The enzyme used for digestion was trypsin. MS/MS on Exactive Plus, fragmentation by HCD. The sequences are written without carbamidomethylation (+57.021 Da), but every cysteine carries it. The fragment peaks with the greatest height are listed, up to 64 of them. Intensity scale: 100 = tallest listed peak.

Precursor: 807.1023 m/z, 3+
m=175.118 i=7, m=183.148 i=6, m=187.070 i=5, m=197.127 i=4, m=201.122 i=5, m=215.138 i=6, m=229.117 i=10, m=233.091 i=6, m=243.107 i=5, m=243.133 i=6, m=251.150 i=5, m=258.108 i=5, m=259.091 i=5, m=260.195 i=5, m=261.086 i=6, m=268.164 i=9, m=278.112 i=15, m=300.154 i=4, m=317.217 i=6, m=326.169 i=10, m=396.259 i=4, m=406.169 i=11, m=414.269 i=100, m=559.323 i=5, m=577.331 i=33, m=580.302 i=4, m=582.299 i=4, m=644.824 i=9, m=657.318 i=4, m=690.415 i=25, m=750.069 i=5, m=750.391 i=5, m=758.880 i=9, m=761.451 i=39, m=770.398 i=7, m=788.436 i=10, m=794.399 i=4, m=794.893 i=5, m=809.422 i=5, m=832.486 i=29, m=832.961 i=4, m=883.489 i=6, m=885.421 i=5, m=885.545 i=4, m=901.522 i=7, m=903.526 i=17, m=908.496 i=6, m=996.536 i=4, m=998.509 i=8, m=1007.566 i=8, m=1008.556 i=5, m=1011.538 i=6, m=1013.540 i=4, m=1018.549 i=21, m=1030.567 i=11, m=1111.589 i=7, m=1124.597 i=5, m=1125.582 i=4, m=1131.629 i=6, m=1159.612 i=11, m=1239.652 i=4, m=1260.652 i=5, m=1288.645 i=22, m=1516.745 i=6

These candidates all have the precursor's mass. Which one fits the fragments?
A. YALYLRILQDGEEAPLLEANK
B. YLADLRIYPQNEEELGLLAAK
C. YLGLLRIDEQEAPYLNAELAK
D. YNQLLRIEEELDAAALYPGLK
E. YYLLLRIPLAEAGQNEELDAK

Choice D (YNQLLRIEEELDAAALYPGLK). Matched ions (b and y): 0 for A, 1 for B, 1 for C, 23 for D and 0 for E.

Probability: 0.99
Explained peaks: {"260.20": "y(2)", "317.22": "y(3)", "414.27": "y(4)", "577.33": "y(5)", "690.42": "y(6)", "761.45": "y(7)", "832.49": "y(8)", "903.53": "y(9)", "1018.55": "y(10)", "1131.63": "y(11)", "1007.57": "y(18) 2+", "278.11": "b(2)", "406.17": "b(3)", "788.44": "b(6)", "901.52": "b(7)", "1030.57": "b(8)", "1159.61": "b(9)", "580.30": "b(9) 2+", "1288.65": "b(10)", "644.82": "b(10) 2+", "1516.75": "b(12)", "758.88": "b(12) 2+", "794.40": "b(13) 2+", "396.26": "y(4)-H2O", "261.09": "b(2)-NH3", "1013.54": "b(8)-NH3", "1260.65": "a(10)", "187.07": "int. DA", "201.12": "int. LD-CO", "215.14": "int. IE-CO", "229.12": "int. LD", "243.11": "int. NQ", "243.13": "int. IE", "258.11": "int. DAA", "259.09": "int. EE", "268.16": "int. PGL", "300.15": "int. LDA"}